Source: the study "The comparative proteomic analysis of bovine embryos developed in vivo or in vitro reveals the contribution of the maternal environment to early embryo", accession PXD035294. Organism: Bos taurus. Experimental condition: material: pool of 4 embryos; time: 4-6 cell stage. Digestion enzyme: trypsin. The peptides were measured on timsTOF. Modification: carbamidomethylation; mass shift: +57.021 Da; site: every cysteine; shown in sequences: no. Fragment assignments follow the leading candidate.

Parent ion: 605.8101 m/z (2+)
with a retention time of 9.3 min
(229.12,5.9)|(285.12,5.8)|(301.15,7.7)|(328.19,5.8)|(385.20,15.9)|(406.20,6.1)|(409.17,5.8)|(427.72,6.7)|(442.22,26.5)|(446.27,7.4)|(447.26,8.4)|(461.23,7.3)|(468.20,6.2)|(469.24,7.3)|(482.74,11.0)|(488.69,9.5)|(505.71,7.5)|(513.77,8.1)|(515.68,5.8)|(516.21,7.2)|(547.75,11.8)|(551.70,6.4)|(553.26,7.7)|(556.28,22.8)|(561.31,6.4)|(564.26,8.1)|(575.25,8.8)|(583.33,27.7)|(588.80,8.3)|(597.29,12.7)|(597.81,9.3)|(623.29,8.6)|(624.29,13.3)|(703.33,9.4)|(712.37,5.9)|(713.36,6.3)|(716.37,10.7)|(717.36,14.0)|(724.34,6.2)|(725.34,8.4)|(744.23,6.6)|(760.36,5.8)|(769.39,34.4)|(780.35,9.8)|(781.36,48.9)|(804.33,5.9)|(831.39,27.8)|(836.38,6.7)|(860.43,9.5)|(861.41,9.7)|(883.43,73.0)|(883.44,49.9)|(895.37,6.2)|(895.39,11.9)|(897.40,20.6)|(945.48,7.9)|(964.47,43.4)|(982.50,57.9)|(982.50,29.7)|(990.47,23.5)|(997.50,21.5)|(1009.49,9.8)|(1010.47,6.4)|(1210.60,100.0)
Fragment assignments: 446.27 is y4 | 583.33 is y5 +H | 712.37 is y6 +E | 769.39 is y7 +G | 385.20 is y7^2 | 883.44 is y8 +N | 982.50 is y9 +V | 556.28 is y10^2 +E | 229.12 is b2 +VE | 328.19 is b3 +V | 442.22 is b4 +N | 836.38 is b8 | 964.47 is y9-H2O | 482.74 is y9-H2O^2 | 547.75 is y10-NH3^2 | 597.29 is p-NH3^2 | 1210.60 is p
Candidate peptides:
  VEVNGEHATVR - confident, 99%
Mods: none; Formula: C50H83N17O18; Calculated monoisotopic mass: 1209.6102 Da; Error: -3.8 ppm; Explained intensity: 41%; Measured neutral mass: 1209.606 Da; Residues whose order the peaks leave open: T9-R11